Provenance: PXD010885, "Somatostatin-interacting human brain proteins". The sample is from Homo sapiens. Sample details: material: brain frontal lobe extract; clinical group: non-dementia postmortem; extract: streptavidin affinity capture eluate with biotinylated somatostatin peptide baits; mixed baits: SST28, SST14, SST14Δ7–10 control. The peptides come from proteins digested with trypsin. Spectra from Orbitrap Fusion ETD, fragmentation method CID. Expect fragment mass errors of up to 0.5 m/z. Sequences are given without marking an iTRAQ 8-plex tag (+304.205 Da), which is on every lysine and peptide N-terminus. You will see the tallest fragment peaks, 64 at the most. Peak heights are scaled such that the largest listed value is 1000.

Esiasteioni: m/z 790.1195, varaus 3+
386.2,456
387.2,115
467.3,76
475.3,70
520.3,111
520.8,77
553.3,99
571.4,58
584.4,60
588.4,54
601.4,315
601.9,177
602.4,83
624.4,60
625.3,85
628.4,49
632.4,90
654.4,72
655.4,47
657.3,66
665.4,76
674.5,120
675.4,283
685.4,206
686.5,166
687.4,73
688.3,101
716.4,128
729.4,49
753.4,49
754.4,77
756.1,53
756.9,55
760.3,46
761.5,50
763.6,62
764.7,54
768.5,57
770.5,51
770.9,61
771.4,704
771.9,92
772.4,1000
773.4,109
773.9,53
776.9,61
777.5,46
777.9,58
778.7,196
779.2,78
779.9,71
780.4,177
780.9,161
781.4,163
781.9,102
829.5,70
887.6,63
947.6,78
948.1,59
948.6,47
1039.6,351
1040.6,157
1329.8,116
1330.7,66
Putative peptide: IIAATIENAQPILQIDNAR
Assignment confidence: fairly high
Competing matches: n/a
Molecular formula: C97[13C]7H178N29[15N]O32; Monoisotopic mass: 2367.3429 Da; Bonds covered: 7 of 18; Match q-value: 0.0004; From protein: Keratin, type I cytoskeletal 16 (KRT16, P08779); Precursor neutral mass: 2367.337 Da; Residues whose order the peaks leave open: I1-I6, E7-A9, P11-I12, D16-R19
Annotated peaks:
386.2,456 "none"
387.2,115 "none"
467.3,76 "none"
475.3,70 "y4"
520.3,111 "y9(2+)"
520.8,77 "none"
553.3,99 "none"
571.4,58 "none"
584.4,60 "none"
588.4,54 "y5"
601.4,315 "b9(2+)"
601.9,177 "none"
602.4,83 "none"
624.4,60 "none"
625.3,85 "none"
628.4,49 "none"
632.4,90 "none"
654.4,72 "none"
655.4,47 "none"
657.3,66 "none"
665.4,76 "b10(2+)"
674.5,120 "none"
675.4,283 "none"
685.4,206 "none"
686.5,166 "none"
687.4,73 "none"
688.3,101 "none"
716.4,128 "y6"
729.4,49 "none"
753.4,49 "none"
754.4,77 "none"
756.1,53 "none"
756.9,55 "none"
760.3,46 "none"
761.5,50 "b12-H2O(2+)"
763.6,62 "none"
764.7,54 "none"
768.5,57 "none"
770.5,51 "b12(2+)"
770.9,61 "none"
771.4,704 "none"
771.9,92 "none"
772.4,1000 "none"
773.4,109 "none"
773.9,53 "none"
776.9,61 "none"
777.5,46 "none"
777.9,58 "none"
778.7,196 "none"
779.2,78 "none"
779.9,71 "none"
780.4,177 "none"
780.9,161 "none"
781.4,163 "none"
781.9,102 "none"
829.5,70 "y7"
887.6,63 "b6"
947.6,78 "b15(2+)"
948.1,59 "none"
948.6,47 "none"
1039.6,351 "y9"
1040.6,157 "y9 M+1"
1329.8,116 "b10"
1330.7,66 "b10 M+1"